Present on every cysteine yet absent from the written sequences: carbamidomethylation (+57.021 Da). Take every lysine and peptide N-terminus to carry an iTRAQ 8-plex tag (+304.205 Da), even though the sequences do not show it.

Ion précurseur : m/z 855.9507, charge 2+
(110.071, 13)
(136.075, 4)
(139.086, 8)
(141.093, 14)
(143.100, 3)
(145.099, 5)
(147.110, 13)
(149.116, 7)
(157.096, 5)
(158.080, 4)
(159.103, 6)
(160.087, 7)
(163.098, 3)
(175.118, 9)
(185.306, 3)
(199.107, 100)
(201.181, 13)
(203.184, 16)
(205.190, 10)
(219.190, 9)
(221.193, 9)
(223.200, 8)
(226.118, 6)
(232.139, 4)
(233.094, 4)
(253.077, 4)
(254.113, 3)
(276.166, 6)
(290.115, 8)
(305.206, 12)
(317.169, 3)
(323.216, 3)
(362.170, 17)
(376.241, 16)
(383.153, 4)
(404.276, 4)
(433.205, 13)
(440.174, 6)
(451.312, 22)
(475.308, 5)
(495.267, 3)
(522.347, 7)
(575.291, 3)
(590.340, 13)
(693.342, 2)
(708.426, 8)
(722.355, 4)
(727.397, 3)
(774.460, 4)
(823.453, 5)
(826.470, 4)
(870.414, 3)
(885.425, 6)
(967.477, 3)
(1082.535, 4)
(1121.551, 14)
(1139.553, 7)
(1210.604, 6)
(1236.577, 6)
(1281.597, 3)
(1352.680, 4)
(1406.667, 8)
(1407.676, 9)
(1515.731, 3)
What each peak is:
| m/z | ion |
|---|---|
| 175.118 | y1 +R |
| 276.166 | y2 +T |
| 722.355 | y6 |
| 885.425 | y7 +Y |
| 1121.551 | y9 +HV |
| 1236.577 | y10 +D |
| 590.340 | b3 +AVD |
| 727.397 | b4 +H |
| 826.470 | b5 +V |
| 495.267 | b6^2 +Y |
| 110.071 | H immonium |
| 136.075 | Y immonium |
Matches:
1. AVDHVYPAMFTR - confident
Precursor error: +0.1 ppm; Protein match: Putative vanin-like protein 1 (C7M84_010295, A0A3R7Q8P6); Residues: 476-487; Cleavage: one end was not made by the enzyme

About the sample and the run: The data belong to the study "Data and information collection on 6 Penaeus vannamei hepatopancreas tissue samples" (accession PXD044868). The sample derives from Penaeus vannamei. Conditions of this sample: material: hepatopancreas; treatment: white spot syndrome virus infection; time: 12 h post infection. The protein sample was treated with trypsin for digestion. Which instrument? Q Exactive HF.